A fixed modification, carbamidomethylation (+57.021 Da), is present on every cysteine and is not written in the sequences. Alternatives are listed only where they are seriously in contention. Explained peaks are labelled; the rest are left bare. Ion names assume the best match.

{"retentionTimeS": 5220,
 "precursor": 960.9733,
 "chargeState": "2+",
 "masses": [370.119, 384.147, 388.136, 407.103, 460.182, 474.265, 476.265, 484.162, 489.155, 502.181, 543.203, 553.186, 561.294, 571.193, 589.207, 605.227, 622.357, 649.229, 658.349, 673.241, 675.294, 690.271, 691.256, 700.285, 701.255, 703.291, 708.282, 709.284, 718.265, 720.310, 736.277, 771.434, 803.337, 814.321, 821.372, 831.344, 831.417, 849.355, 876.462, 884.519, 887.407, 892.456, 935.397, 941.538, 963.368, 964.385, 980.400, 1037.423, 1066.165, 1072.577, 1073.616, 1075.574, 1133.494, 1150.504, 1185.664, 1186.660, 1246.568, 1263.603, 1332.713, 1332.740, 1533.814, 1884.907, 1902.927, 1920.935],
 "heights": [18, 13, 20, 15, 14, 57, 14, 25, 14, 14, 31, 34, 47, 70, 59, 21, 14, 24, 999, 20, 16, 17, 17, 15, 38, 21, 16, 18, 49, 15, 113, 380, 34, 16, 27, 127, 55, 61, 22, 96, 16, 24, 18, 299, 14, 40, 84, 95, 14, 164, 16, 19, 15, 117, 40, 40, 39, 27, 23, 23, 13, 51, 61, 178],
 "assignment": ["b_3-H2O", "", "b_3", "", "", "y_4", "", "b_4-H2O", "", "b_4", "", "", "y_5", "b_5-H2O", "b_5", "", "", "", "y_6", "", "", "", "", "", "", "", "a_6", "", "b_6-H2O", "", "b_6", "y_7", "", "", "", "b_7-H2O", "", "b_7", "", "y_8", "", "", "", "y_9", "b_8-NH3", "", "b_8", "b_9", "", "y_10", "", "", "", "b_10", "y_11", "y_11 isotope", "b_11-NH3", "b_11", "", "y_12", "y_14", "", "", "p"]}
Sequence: EEENSFLMGLLPSPTTR
Chance of being right: 0.99
Competing matches: none in contention
Modifications: none | Calculated monoisotopic mass: 1919.9299 Da | Precursor neutral mass: 1919.932 Da

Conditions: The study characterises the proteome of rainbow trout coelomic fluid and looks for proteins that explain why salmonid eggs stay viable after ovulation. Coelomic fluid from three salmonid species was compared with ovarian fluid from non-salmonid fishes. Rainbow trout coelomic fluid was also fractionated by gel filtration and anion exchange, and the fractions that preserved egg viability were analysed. Digestion: trypsin. What were the spectra measured on? timsTOF Pro.